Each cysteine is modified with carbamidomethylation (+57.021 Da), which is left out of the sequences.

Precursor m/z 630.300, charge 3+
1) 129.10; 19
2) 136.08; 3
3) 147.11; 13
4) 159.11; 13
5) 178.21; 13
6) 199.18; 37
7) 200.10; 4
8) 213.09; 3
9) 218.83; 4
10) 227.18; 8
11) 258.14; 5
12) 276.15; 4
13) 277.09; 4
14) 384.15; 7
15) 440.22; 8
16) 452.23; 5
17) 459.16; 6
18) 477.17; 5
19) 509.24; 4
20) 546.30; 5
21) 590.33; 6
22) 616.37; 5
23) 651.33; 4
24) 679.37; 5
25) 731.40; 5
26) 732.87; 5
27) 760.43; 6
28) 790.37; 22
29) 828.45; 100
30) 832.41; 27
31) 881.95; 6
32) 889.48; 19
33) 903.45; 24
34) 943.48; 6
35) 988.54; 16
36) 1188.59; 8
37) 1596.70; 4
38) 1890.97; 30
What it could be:
1. ILEEAM(ox)ENDPDNLIEK, fairly confident
Modifications: oxidation on M6; Chemical formula: C79H129N19O32S; Monoisotopic mass: 1887.8772 Da; Intensity explained: 47%; Backbone bonds with an ion: 7 of 15; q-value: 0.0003; Protein match: Sterol carrier protein 2 (LOC113497353, A0A7E5VWG5); Residues: 421-436; Order not shown by the fragments: E3-N8, N12-I14
Assignments: {"y1+": 147.11, "y2+": 276.15, "y5+": 616.37, "y6+": 731.40, "y7+": 828.45, "y8+": 943.48, "b2+": 227.18, "y1-H2O+": 129.10, "y2-H2O+": 258.14, "b14-NH3+": 1596.70, "a2+": 199.18, "int PDNL": 440.22, "int EEAM(ox)": 477.17}

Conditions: Species listed for the study: Spodoptera frugiperda and Trichoplusia ni. Experimental condition: strain: High Five; material: cells; extract: tryptic peptides, high pH reversed-phase prefractionated; method: MaxQuant Andromeda peak list, HCD FTMS. The peptides result from digestion with trypsin. Multiply charged fragments may be listed at their singly charged m/z, since the data were charge-deconvoluted.